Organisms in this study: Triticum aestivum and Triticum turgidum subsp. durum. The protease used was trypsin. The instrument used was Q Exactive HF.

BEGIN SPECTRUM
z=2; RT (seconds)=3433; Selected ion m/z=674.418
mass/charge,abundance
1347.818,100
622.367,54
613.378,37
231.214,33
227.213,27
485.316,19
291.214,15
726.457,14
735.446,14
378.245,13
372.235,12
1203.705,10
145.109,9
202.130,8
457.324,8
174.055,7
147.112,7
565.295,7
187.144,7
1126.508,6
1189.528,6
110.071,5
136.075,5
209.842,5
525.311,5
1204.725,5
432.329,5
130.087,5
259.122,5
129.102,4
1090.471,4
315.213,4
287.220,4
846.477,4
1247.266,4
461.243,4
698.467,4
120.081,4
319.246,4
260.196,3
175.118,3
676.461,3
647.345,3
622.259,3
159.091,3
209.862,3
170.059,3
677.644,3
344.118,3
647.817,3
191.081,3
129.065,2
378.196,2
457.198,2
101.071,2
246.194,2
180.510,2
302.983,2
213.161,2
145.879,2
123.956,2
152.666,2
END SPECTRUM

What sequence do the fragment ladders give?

The precursor's neutral mass is 1346.821 Da, given m/z 674.418 and charge 2+.

The y-ion series, read from the C-terminus, with a start of 19.018 (water plus a proton):
y1 291.214: +272.196 = K(+144.10)
y2 378.245: +87.031 = S
y3 525.311: +147.066 = F
y4 622.367: +97.056 = P
y5 735.446: +113.079 = L/I
From the last y ion up to MH+: 612.38 = an unresolved gap

Here is the b series, read from the N-terminus and starting from a proton (1.007):
b1 202.130: +201.123 = G with the terminal +144.10
b2 315.213: +113.083 = L/I
b3 372.235: +57.022 = G
b4 485.316: +113.081 = L/I
b5 613.378: +128.062 = Q
b6 726.457: +113.079 = L/I

With a calculated mass of 1346.817 Da, [iTRAQ4plex]-GLGLQLPFSK[iTRAQ4plex] is the matched peptide. Note that the steps do not separate L from I.

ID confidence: 0.99
Interpreted peaks: 101.071 = Q immonium; 120.081 = F immonium; 145.109 = whole tag; 202.130 = b1; 287.220 = a2; 291.214 = y1; 315.213 = b2; 372.235 = b3; 378.245 = y2; 457.324 = a4; 485.316 = b4; 525.311 = y3; 613.378 = b5; 622.367 = y4; 698.467 = a6; 726.457 = b6; 735.446 = y5; 846.477 = y6-17; 1347.818 = parent